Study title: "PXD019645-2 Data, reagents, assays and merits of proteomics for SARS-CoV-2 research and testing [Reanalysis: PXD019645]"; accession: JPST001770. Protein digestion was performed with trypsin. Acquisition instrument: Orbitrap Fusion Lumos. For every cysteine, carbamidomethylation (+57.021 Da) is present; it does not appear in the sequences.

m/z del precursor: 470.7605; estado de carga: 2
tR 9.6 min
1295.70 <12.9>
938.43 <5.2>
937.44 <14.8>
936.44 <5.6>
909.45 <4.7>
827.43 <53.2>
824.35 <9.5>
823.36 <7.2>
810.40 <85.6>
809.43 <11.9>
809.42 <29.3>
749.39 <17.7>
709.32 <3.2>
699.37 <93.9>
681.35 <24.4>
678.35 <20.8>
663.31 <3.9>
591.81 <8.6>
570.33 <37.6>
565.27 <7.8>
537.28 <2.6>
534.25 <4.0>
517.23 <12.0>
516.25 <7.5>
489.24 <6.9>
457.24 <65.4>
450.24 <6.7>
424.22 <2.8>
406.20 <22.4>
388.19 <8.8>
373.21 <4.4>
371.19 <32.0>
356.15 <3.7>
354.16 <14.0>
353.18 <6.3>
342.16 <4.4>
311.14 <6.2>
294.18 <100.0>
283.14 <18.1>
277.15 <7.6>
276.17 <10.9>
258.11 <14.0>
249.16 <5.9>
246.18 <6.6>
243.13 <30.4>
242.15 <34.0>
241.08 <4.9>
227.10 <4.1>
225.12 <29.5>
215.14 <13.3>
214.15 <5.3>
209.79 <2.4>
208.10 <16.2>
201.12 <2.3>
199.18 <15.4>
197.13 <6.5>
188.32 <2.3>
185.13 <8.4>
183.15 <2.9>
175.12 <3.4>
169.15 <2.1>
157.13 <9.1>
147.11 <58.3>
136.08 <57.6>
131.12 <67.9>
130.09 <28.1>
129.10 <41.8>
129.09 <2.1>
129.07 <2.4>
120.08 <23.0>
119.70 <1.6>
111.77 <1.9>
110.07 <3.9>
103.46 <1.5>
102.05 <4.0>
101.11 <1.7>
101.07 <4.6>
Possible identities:
#1 LQELYFK	0.99
Modified residues: none; Formula: C46H69N9O12; Intensity explained: 73%; Bond coverage: 6 of 6; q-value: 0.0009; Observed mass: 939.506 Da; Stretches of unproven order: none
Labelled peaks:
101.07	Imm-Q
101.11	Imm-K
102.05	Imm-E
120.08	Imm-F
129.10	y1-H2O
130.09	y1-NH3
136.08	Imm-Y
147.11	y1
214.15	a2
215.14	internal-EL-CO
225.12	b2-NH3
242.15	b2
243.13	internal-EL
258.11	internal-QE
276.17	y2-H2O
277.15	y2-NH3
283.14	internal-YF-CO
294.18	y2
311.14	internal-YF
353.18	b3-H2O
354.16	b3-NH3
371.19	b3
388.19	internal-ELY-H2O
406.20	internal-ELY
424.22	internal-LYF
457.24	y3
534.25	internal-QELY
570.33	y4
681.35	y5-H2O
699.37	y5
809.42	y6-H2O
810.40	y6-NH3
827.43	y6